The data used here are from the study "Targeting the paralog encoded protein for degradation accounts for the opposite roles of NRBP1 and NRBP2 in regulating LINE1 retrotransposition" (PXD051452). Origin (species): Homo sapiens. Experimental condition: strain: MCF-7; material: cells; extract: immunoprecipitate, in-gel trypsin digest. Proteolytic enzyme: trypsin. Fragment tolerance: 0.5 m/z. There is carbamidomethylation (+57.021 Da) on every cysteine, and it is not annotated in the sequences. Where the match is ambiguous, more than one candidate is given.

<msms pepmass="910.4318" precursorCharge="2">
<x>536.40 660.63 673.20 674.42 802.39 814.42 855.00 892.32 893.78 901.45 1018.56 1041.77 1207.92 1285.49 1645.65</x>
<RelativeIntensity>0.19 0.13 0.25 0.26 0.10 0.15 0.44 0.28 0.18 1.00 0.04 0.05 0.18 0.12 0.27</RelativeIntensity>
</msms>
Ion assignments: b5 = 536.40; y5 = 660.63; b6 = 673.20; b7 = 802.39; b14-18^2 = 814.42; y14^2 = 855.00; p-18^2 = 901.45; y8 = 1018.56; b9-18 = 1041.77; b14 = 1645.65
Best hit: [Gln->pyro-Glu]-QATHDHEKETEVKER (confidence 0.90)
PTMs: cyclisation to pyroglutamate on the N-terminus
Precursor error: -0.3 ppm
Explained intensity: 72%
Cleavages seen: 6 of 14
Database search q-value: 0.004
From protein: High mobility group protein 20A (HMG20A, Q9NP66)
Organism: Homo sapiens
Neutral mass: 1818.849 Da